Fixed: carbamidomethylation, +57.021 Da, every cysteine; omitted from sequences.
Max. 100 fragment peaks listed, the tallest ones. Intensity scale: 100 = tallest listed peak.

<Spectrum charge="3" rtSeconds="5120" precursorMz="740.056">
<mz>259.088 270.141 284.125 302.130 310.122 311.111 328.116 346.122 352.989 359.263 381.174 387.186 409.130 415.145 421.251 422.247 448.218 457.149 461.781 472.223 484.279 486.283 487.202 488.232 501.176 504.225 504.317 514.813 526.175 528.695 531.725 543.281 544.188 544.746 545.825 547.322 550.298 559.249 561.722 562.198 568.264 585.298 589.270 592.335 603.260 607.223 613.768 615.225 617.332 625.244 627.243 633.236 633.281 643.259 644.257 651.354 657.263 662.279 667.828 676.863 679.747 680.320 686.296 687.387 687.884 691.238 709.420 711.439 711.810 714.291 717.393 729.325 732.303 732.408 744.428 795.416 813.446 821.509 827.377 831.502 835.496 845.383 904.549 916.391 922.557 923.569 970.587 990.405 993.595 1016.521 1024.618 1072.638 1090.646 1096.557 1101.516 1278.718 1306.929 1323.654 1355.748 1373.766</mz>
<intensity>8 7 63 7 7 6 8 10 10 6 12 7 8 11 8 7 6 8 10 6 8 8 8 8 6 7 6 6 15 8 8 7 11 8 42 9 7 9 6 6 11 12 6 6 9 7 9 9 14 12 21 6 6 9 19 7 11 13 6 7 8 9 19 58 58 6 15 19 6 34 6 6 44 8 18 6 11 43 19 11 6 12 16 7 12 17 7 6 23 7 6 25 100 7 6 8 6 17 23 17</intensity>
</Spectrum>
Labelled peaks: y10 = 1090.646, PGE internal = 284.125, y13²⁺ isotope = 687.884, y13²⁺ = 687.387, b7 = 732.303, y7 = 821.509, y10²⁺ = 545.825, b7-H2O = 714.291, y10-H2O = 1072.638, y13-H2O = 1355.748, y9 = 993.595, b8-H2O = 827.377, y13 = 1373.766, y8-H2O = 904.549, PGEP internal = 381.174, b8 = 845.383, y8 = 922.557, b5-H2O = 544.188, y8²⁺ = 461.781, b3 = 346.122, b6-H2O = 643.259, b4-H2O = 457.149, b3-H2O = 328.116, b2 = 259.088, ESVA internal = 387.186, y3 = 359.263, b5 = 562.198
What it could be:
1. EESESVALPGEPATLTFTVLK [confident]
Formula: C99H160N22O35; Calculated mass: 2217.1416 Da; Order not fixed by the main ion series: E4-S5, V6-A7, P9-E11, L15-T18, V19-K21

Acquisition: Peptides were produced with trypsin as the protease. What were the spectra measured on? timsTOF Pro.